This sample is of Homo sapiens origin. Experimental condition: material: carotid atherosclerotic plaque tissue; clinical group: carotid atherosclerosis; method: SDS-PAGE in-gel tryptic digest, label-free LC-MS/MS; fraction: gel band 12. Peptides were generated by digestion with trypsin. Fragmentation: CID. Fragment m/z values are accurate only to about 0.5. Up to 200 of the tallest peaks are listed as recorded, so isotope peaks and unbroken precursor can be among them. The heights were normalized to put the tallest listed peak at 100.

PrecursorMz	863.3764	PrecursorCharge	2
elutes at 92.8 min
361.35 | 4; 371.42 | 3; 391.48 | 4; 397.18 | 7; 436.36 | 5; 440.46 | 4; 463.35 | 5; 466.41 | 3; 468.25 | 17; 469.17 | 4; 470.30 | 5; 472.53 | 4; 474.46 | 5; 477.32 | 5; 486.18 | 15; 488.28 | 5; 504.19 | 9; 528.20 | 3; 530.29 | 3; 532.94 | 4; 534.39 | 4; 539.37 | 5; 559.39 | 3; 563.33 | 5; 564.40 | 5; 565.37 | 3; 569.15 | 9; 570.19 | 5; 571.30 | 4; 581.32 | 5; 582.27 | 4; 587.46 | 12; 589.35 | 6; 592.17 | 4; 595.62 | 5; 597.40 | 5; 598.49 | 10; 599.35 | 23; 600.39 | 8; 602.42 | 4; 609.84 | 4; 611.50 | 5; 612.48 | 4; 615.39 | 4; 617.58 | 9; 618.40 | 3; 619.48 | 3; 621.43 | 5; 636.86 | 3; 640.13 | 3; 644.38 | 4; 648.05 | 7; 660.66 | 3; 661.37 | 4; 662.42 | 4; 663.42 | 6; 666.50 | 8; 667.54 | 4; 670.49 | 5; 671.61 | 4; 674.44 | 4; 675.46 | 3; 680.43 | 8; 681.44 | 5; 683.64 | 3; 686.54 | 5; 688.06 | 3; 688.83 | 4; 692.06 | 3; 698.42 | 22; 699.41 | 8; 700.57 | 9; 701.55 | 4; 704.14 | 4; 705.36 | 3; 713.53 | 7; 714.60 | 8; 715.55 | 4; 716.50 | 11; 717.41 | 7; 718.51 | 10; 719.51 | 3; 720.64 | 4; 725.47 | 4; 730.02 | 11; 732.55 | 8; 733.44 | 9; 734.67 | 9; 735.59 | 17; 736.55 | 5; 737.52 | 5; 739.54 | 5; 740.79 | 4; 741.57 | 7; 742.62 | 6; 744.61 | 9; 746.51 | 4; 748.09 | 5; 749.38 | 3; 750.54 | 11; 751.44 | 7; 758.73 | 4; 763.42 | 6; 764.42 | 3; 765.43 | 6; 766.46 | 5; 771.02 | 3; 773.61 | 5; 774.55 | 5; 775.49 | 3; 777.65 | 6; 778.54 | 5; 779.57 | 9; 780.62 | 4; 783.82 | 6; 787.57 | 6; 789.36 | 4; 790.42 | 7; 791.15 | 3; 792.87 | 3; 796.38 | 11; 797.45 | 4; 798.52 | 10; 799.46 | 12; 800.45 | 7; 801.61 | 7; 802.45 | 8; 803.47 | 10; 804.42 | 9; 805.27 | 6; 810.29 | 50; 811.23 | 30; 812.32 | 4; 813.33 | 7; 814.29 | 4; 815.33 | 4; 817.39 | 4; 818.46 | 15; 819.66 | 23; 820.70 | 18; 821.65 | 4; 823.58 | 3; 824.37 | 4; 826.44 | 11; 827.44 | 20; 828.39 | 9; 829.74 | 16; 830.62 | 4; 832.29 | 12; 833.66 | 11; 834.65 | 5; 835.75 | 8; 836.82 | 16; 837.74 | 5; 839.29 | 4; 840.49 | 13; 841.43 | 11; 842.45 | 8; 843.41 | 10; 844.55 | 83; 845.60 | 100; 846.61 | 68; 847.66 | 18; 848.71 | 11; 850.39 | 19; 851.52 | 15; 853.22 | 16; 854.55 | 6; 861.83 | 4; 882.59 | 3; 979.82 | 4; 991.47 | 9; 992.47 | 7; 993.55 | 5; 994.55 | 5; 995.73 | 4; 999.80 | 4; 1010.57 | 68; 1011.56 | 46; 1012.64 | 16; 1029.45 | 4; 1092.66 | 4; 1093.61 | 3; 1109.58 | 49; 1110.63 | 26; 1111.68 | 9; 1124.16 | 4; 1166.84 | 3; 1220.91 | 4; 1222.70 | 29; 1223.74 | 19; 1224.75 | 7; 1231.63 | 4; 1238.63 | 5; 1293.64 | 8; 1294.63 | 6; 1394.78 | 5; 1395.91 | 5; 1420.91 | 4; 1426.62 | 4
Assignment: EDSTALVC(+57.02)DNGSGLC(+57.02)K
Reliability: very high, 99%
Elemental formula: C67H112N20O29S2 | Bond coverage: 9 of 15 | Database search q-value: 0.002 | Species: Homo sapiens | Observed mass: 1724.738 Da | Termini: one end was not made by the enzyme | Residues whose order the peaks leave open: E1-S3, T4-A5, G13-K16
Labelled peaks:
477.32: y4
486.18: b5-H2O
504.19: b5
564.40: y5
599.35: b6-H2O
600.39: b6-H2O M+1
617.58: b6
618.40: b6 M+1
621.43: y6
698.42: b7-H2O
699.41: b7-H2O M+1
716.50: b7
718.51: y7-NH3
719.51: y7-NH3 M+1
735.59: y7
736.55: y7 M+1
850.39: y8
991.47: b9
1010.57: y9
1011.56: y9 M+1
1109.58: y10
1110.63: y10 M+1
1222.70: y11
1223.74: y11 M+1
1231.63: b12-H2O
1394.78: y13
1395.91: y13 M+1